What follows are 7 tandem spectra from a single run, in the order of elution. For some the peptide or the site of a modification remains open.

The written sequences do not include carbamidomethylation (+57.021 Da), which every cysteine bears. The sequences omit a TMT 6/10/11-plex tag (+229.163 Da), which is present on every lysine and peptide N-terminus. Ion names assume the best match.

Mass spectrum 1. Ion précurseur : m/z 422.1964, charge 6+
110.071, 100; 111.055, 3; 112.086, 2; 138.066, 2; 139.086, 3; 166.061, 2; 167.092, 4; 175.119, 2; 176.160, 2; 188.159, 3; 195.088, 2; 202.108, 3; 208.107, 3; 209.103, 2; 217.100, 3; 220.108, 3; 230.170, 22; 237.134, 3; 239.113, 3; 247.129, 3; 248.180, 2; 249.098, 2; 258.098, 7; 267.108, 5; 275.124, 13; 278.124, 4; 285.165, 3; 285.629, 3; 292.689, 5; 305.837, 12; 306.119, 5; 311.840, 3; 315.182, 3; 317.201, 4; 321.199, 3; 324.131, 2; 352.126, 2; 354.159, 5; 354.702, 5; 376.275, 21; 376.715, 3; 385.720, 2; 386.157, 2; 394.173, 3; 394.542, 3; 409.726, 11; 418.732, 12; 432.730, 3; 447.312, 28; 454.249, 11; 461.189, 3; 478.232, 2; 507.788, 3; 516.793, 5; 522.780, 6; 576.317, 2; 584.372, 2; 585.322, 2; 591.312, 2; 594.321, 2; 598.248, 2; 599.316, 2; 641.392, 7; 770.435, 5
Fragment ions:
immonium H	110.071
y2	447.312
cleaved tag	230.170
y1	376.275
internal HH	275.124
y6++	454.249
y4	641.392
y7++	522.780
internal HE	267.108
internal HEG-H2O	306.119
y5	770.435
y3++	292.689
internal GH-CO	167.092
b1	317.201
y4++	321.199
internal HE-CO	239.113
internal VH	237.134
b4-H3PO4++	315.182
internal HH-CO	247.129
y8+++	394.542
internal HHEG	461.189
y5-H2O++	376.715
internal HA	209.103
immonium R-NH3	112.086
internal HEG	324.131
y3	584.372
internal GH	195.088
internal HE-H2O	249.098
y8++	591.312
y5++	385.720
Top hit: SS(+79.97)SRPCS(+79.97)PVHHHEGHAK
Certainty: low, 50%
Could also be: SSS(+79.97)RPCS(+79.97)PVHHHEGHAK (low, 45%)
Protein: Ubiquitin carboxyl-terminal hydrolase 20 (USP20, Q9Y2K6); Residues: 388-404

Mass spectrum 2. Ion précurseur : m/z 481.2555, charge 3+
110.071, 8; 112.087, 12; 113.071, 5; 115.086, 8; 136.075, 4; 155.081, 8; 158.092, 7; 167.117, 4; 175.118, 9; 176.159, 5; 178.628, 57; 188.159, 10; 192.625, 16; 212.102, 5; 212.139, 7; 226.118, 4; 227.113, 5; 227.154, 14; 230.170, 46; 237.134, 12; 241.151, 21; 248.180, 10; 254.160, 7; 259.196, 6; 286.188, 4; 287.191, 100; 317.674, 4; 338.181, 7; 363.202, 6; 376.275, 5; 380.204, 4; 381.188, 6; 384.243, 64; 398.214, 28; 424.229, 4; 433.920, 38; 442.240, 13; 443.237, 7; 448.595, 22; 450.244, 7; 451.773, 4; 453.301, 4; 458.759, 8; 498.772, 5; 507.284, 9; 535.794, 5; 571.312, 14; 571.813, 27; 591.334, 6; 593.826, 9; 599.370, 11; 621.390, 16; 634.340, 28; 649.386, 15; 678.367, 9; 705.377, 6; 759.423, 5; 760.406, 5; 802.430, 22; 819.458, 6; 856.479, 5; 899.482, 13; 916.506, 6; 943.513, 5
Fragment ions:
b1	287.191
b2	384.243
cleaved tag	230.170
precursor-H3PO4+++	448.595
a5	621.390
b5	649.386
y4-H3PO4	442.240
immonium R-NH3	112.087
y1	175.118
y1-NH3	158.092
a1	259.196
internal PPPA	363.202
a3	453.301
b7++	451.773
Top hit: GPPPAPRPTS(+79.97)R
Certainty: moderate, 65%
Could also be: GPPPAPRPT(+79.97)SR (very low, 30%)
Protein: RNA-binding protein FXR2 (FXR2, P51116); Residues: 491-501

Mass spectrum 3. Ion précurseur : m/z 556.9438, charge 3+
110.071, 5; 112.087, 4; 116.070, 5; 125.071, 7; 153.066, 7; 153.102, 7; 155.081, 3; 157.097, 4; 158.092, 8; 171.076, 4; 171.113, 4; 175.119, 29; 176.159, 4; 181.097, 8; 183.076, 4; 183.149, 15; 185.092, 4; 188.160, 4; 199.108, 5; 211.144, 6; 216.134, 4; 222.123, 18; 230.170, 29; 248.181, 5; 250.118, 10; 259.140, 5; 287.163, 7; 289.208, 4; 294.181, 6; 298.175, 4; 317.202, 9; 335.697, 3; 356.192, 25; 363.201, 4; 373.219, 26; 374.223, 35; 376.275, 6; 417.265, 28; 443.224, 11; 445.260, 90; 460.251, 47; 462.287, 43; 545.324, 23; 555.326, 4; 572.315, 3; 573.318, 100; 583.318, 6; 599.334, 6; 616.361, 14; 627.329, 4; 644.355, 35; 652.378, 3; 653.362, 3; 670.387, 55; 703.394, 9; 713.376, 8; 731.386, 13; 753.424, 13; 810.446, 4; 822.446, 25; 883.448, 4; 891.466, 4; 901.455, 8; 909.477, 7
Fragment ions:
b4	573.318
b3	445.260
y6	670.387
y4	460.251
b2	374.223
b5	644.355
y1	175.119
cleaved tag	230.170
a3	417.265
y3	373.219
y3-NH3	356.192
a4	545.324
internal PL-CO	183.149
a5	616.361
y7-H3PO4	753.424
b6	731.386
y4-NH3	443.224
a6	703.394
b1	317.202
b6-H2O	713.376
internal PT-H2O	181.097
b8-H3PO4	901.455
y1-NH3	158.092
internal PL	211.144
internal PT	199.108
y2-NH3	259.140
internal SP-CO	157.097
y5-H2O	555.326
immonium R-NH3	112.087
internal PT-CO	171.113
b5-NH3	627.329
a1	289.208
internal SP	185.092
internal PLS	298.175
y6++	335.697
y6-NH3	653.362
y6-H2O	652.378
Top hit: SGAQASST(+79.97)PLSPTR
Certainty: high, 95%
Could also be: n/a
Monoisotopic mass: 1667.8083 Da; Protein: Prelamin-A/C (LMNA, P02545); Residues: 12-25; Residues whose order the peaks leave open: S7-T8, P9-L10, P12-T13

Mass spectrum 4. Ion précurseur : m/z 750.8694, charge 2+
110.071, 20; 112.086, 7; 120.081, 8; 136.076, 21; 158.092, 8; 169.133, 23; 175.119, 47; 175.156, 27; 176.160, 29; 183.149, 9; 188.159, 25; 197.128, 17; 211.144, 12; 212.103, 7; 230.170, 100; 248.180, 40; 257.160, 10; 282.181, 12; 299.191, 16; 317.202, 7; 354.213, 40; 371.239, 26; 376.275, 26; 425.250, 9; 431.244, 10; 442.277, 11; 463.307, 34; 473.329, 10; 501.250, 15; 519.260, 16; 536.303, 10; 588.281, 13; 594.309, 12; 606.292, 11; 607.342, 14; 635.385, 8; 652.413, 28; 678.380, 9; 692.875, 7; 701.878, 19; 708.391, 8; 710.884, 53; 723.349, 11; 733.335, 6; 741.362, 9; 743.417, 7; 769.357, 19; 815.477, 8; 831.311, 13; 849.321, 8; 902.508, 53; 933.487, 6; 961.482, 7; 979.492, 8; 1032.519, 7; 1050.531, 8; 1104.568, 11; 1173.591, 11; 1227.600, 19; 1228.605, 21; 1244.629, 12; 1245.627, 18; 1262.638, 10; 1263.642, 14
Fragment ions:
cleaved tag	230.170
y8	902.508
y1	175.119
y3-NH3	354.213
y6	652.413
y3	371.239
immonium Y	136.076
precursor-H3PO4++	701.878
b3-H3PO4	501.250
b4-H3PO4	588.281
b5-H2O	831.311
internal PLA	282.181
y10	1104.568
y4	442.277
y2-NH3	257.160
y4-NH3	425.250
y7	815.477
y6-NH3	635.385
y1-NH3	158.092
b5	849.321
b7-H3PO4	961.482
immonium R-NH3	112.086
b8-H3PO4	1032.519
Top hit: S(+79.97)SDSYPLAPVR
Certainty: high, 85%
Could also be: SS(+79.97)DSYPLAPVR (very low, 15%)
Monoisotopic mass: 1499.7224 Da; Protein: Rho GTPase-activating protein 29 (ARHGAP29, Q52LW3); Residues: 1143-1153; Residues whose order the peaks leave open: S2-D3, P6-L7, P9-V10

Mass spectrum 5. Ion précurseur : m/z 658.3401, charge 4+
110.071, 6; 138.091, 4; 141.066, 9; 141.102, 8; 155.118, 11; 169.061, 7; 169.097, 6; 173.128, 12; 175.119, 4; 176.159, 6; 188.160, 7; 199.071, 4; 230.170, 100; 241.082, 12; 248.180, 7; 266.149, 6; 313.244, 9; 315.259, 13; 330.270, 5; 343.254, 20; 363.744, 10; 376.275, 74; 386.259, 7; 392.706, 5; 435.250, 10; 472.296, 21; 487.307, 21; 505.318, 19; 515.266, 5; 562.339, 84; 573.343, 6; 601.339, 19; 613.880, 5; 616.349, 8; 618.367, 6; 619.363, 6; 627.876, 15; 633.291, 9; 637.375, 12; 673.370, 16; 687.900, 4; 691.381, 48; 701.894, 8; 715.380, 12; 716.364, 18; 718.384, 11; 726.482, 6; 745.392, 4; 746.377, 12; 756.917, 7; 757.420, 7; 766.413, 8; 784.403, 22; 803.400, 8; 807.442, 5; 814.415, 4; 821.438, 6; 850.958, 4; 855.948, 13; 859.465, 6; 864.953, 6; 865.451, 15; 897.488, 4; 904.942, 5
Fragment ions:
cleaved tag	230.170
y3	562.339
y1	376.275
y4	691.381
b5-H3PO4	784.403
b2	472.296
y2-H2O	487.307
b1	343.254
b3	601.339
y2	505.318
y4-H2O	673.370
b7-H3PO4++	627.876
a1	315.259
b4	715.380
internal KEE	616.349
b9-H3PO4++ iso1	757.420
b9-H3PO4++	756.917
a3	573.343
b11-H3PO4++	864.953
b10-H3PO4++	821.438
b11-H2O++	904.942
internal KEEE	745.392
b6-H3PO4	897.488
Top hit: IEENS(+79.97)LKEEESIEGEK
Certainty: very high, 99%
Could also be: n/a
Monoisotopic mass: 2629.3344 Da; Protein: Chromodomain-helicase-DNA-binding protein 4 (CHD4, Q14839); Residues: 1566-1581; Residues whose order the peaks leave open: S5-I12

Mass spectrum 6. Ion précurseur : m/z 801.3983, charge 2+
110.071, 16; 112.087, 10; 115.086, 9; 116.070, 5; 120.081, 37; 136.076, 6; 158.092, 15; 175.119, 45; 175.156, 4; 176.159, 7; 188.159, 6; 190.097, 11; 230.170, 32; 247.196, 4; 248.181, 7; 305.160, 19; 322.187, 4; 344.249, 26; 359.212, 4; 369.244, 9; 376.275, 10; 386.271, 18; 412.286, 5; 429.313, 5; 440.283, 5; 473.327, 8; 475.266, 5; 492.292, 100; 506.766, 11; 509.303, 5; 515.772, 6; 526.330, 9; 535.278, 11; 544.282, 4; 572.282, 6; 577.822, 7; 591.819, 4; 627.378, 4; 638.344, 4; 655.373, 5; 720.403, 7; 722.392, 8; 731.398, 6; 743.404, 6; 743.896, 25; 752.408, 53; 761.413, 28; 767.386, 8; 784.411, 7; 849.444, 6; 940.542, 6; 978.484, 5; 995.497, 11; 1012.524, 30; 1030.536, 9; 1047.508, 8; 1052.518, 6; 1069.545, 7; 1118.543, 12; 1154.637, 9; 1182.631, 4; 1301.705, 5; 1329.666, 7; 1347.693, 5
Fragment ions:
y4	492.292
precursor-H3PO4++	752.408
y1	175.119
immonium F	120.081
cleaved tag	230.170
b7-H3PO4	1012.524
y2-NH3	305.160
b1	386.271
y1-NH3	158.092
y10-H3PO4	1118.543
b7-H3PO4++	506.766
b8-H3PO4++	535.278
immonium R-NH3	112.087
b3-H3PO4	526.330
y9-H3PO4	1047.508
b8-H3PO4	1069.545
y6	720.403
b5-H3PO4	784.411
y7	849.444
y8	978.484
y4-NH3	475.266
b2-NH3	440.283
b4-H3PO4	655.373
a2	429.313
y2	322.187
b9-H3PO4++	591.819
b9-H3PO4	1182.631
Top hit: RAS(+79.97)EELDGLFR
Certainty: very high, 99%
Could also be: n/a
Monoisotopic mass: 1600.7813 Da; Protein: Myocyte-specific enhancer factor 2D (MEF2D, Q14814); Residues: 119-129; Residues whose order the peaks leave open: A2-S3, L6-D7, G8-L9

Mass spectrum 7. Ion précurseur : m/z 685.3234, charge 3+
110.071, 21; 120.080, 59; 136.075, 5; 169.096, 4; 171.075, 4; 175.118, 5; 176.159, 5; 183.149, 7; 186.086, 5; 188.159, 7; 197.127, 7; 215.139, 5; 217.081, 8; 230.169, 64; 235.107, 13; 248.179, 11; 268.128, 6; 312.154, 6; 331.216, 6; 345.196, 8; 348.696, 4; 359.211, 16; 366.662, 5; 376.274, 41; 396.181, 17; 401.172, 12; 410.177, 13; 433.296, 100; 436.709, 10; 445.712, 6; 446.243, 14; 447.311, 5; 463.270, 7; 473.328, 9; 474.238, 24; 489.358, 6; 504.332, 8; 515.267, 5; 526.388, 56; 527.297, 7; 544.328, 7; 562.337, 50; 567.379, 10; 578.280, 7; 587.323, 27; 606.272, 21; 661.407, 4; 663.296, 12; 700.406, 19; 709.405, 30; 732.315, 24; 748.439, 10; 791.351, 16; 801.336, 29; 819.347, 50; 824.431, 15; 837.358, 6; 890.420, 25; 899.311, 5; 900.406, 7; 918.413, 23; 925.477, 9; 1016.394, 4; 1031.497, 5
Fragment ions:
y2	433.296
cleaved tag	230.169
immonium F	120.080
y3	562.337
b6-H3PO4	819.347
y1	376.274
y4	709.405
b5-H3PO4	732.315
b7-H3PO4	918.413
b3	606.272
b1	359.211
y5	824.431
b2	446.243
b4	663.296
y6	925.477
internal TD	217.081
a3	578.280
y3-H2O	544.328
internal LT-H2O	197.127
a1	331.216
internal LT	215.139
b6-H2O	899.311
b8-H3PO4	1031.497
b7	1016.394
Top hit: ESCGS(+79.97)SVLTDFEGK
Certainty: high, 90%
Could also be: ESCGSS(+79.97)VLTDFEGK (very low, 10%)
Monoisotopic mass: 2052.9481 Da; Protein: Zinc finger protein 185 (ZNF185, O15231); Residues: 464-477; Residues whose order the peaks leave open: S5-V7

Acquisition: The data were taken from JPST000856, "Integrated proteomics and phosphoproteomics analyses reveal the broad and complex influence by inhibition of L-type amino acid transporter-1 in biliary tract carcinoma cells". The material is from Homo sapiens. Recorded for this sample: strain: KKU-213; material: biliary tract cancer cells; extract: IMAC phosphopeptide enrichment. The protease used was trypsin. Instrument | Q Exactive.